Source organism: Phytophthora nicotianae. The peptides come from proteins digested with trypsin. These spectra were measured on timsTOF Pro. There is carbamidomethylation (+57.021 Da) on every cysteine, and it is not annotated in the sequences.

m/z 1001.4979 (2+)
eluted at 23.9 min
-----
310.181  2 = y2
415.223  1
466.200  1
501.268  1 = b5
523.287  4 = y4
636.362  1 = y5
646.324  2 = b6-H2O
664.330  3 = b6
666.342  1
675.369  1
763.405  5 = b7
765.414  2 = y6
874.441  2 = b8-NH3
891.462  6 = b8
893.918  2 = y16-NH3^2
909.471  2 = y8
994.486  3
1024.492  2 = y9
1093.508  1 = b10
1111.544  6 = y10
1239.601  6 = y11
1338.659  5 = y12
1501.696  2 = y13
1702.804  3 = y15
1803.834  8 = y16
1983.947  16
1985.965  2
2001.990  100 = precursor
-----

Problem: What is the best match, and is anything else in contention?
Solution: VVTNSYVQSDGSEINVYK
Assignment confidence: very high, 99%
Runners-up: nothing close

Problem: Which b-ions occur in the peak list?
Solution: b5, b6, b7, b8 and b10.